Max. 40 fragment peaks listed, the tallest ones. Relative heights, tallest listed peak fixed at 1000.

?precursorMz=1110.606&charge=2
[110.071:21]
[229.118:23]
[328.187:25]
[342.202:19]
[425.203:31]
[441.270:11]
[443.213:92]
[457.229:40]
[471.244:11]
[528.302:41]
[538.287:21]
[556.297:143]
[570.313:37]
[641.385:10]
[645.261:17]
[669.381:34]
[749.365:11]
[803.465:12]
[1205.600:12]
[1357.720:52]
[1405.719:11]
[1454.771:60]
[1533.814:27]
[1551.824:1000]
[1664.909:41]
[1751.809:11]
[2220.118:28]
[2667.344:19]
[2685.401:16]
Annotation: 749.365 -> y7 | 1357.720 -> y13 | 1454.771 -> y14 +P | 1551.824 -> y15 +P | 1664.909 -> y16 +I | 229.118 -> b2 +Q(+0.98)V | 328.187 -> b3 +V | 443.213 -> b4 +D | 556.297 -> b5 +I | 669.381 -> b6 +I | 1533.814 -> y15-H2O | 425.203 -> b4-H2O | 538.287 -> b5-H2O | 528.302 -> a5 | 641.385 -> a6 | 342.202 -> internal DII | 441.270 -> internal VDII
Possible sequences:
1. Q(+0.98)VVDIIPPGPELLVSEGESIK 90%
Modifications: deamidation on Q1 | Calculated monoisotopic mass: 2219.1937 Da | Share of listed intensity explained: 87% | Bonds covered: 8 of 20 | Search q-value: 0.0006 | Precursor neutral mass: 2219.197 Da

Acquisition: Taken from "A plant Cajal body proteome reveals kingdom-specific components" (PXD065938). Sample organism: Nicotiana benthamiana. Sample details: material: leaf nuclear fractions and isolated Cajal bodies; extract: fluorescence-activated sorted nuclei and particles, crosslink reversed; method: label-free, Orbitrap Exploris 480, top20 HCD; pooled peak list. Protein cleavage by trypsin. Fragments with a clear isotope pattern were recalculated as singly charged ions.